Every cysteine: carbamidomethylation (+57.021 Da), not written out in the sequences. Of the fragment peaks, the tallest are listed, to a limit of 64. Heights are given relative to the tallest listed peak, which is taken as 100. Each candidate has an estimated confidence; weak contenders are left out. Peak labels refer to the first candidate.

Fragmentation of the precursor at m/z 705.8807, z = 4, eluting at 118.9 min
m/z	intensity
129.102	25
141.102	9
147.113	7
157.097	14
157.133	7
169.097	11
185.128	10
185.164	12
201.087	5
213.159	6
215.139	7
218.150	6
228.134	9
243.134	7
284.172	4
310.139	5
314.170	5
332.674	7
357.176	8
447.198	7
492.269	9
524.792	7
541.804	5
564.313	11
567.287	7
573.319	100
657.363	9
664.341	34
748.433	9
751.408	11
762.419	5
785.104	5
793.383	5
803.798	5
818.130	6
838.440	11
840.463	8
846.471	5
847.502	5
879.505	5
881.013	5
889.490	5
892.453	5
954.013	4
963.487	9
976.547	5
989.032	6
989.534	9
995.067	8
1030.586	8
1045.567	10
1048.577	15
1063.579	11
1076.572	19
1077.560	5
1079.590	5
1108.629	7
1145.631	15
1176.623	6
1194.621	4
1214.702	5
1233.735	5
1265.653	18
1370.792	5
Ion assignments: y1 +K at 147.113, y2 +H at 284.172, y6 at 751.408, y7 +S at 838.440, y9 +PI at 1048.577, y9^2+ at 524.792, y10 +P at 1145.631, y10^2+ at 573.319, y12^2+ +PA at 657.363, b2 +VL at 213.159, b7 at 748.433, b8 +V at 847.502, b9 +E at 976.547, b10 +S at 1063.579, b11 +M at 1194.621, b12 +A at 1265.653, y1-H2O at 129.102, y10-H2O^2+ at 564.313, b10-H2O at 1045.567, a2 at 185.164, PA-CO internal at 141.102, AL-CO internal at 157.133, PA internal at 169.097, AL internal at 185.128, LE-CO internal at 215.139, LE internal at 243.134, ALE internal at 314.170
Candidates:
  VLDIVHAVESMALEPAPPISPELQHK	99%
Chemical formula: C127H206N32O38S
Precursor mass error: +1.6 ppm
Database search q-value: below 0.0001
Species: Trichoplusia ni
Neutral mass: 2819.494 Da
Order taken from the database: V1-L2, D3-A7, L13-E14, P15-A16, P18-I19, P21-Q24

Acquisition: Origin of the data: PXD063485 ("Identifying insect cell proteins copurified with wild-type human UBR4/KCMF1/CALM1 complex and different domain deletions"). The biological source of the sample is Trichoplusia ni. Sample details: strain: High Five cells; material: purified recombinant human UBR4/KCMF1/CALM1 complex with copurified insect proteins; extract: HisTrap affinity and size-exclusion purification. Proteins were proteolysed with trypsin. MS/MS on Orbitrap Exploris 480, fragmentation by HCD.